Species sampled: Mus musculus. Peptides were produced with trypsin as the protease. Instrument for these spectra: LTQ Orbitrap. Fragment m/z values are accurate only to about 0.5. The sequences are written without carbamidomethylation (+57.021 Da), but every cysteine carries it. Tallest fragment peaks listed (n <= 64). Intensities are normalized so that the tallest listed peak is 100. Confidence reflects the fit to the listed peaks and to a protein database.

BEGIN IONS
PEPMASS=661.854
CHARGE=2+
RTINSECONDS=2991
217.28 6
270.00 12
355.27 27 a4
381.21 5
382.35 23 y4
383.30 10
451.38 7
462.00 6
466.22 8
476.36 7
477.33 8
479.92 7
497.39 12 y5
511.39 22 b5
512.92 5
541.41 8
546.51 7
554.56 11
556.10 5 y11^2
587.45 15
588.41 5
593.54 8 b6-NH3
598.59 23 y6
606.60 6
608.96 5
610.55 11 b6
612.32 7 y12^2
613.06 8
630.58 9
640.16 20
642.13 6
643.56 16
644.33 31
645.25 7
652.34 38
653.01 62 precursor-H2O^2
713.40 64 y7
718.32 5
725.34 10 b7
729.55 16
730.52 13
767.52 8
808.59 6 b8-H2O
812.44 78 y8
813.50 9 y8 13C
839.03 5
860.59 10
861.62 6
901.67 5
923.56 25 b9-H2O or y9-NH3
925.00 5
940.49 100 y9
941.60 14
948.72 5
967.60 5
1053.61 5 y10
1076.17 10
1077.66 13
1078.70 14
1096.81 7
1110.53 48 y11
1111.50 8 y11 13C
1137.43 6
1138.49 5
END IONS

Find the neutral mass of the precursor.
With 1.00728 as the proton mass, (m/z − 1.00728) × 2 = 1321.693 Da.

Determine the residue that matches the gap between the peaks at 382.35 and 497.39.
Delta = 115.04; match: aspartate (D) (residue mass 115.03).

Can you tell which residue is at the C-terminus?
Arginine, symbol R.

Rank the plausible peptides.
1. VLGIQVDTDGSGR(+6) [99%]

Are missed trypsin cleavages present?
None were missed.